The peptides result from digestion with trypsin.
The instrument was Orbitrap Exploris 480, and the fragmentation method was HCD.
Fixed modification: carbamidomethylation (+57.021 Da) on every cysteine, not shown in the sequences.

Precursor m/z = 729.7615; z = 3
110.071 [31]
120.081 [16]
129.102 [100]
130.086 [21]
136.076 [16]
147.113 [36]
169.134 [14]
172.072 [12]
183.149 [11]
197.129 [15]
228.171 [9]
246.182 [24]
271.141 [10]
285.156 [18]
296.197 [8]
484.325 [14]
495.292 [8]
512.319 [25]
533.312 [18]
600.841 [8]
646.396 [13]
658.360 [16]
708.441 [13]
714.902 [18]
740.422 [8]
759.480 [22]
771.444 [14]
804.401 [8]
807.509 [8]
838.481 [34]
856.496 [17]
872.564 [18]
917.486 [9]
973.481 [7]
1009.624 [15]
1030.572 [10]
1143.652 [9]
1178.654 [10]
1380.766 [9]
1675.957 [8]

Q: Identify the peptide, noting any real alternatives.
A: KVNGLPVVNEQHLLIGMVVK
Confidence: 99%
Competing matches: none

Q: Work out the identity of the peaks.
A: {"129.102": "y1-18", "147.113": "y1", "838.481": "y15^2", "110.071": "imm. H", "512.319": "b5", "246.182": "y2", "759.480": "y7", "130.086": "y1-17", "872.564": "y8", "533.312": "y5", "285.156": "internal NGL", "714.902": "b13^2", "856.496": "b16^2", "658.360": "b12^2", "1009.624": "y9", "197.129": "internal PV", "484.325": "a5", "169.134": "internal PV-28", "771.444": "b14^2", "708.441": "b7", "646.396": "y6", "172.072": "internal NG", "1178.654": "b11", "271.141": "internal VNG", "228.171": "b2", "1380.766": "y12", "807.509": "b8", "296.197": "internal PVV", "740.422": "y13^2", "495.292": "b5-17", "1675.957": "y15"}

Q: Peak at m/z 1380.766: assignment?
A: The peak at m/z 1380.766 is y12: the last 12 residues (NEQHLLIGMVVK), charge 1+.